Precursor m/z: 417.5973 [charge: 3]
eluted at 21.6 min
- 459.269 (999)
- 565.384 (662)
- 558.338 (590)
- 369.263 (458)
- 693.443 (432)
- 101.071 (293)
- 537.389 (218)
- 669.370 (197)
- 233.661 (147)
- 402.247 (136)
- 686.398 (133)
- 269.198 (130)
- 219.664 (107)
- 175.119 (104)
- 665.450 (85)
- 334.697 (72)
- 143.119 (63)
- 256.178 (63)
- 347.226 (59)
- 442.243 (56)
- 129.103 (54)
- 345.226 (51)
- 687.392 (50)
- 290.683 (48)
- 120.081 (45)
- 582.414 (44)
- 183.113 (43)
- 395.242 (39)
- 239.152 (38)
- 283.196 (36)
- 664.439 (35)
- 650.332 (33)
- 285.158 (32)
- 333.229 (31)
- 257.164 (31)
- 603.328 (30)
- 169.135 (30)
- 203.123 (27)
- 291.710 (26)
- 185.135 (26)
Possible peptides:
  VRIPVQVGGGIR: 0.99
Matched intensity: 84%
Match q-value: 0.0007
Peptide ends: one end was not made by the enzyme
Residues whose order the peaks leave open: V1-R2, G10-I11
What each peak is: 101.071 is immonium Q; 175.119 is y1; 185.135 is b3++; 233.661 is b4++; 239.152 is b2-NH3; 256.178 is b2; 283.196 is b5++; 285.158 is QVG internal; 345.226 is y3; 347.226 is b6++; 369.263 is b3; 402.247 is y4; 442.243 is y5-NH3; 459.269 is y5; 537.389 is a5; 558.338 is y6; 565.384 is b5; 665.450 is a6; 669.370 is y7-NH3; 686.398 is y7; 693.443 is b6

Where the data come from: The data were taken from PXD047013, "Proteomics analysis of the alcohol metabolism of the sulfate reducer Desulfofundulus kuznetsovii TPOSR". Sample: Desulfofundulus sp. TPOSR. Conditions of this sample: strain: TPOSR (DSM 110707); genome: GCF_011393055.1; material: cells; treatment: lactate (20 mM) as electron donor; time: mid-exponential phase. Proteins were subjected to digestion with trypsin. Recorded with HCD fragmentation (instrument: Orbitrap Exploris 480).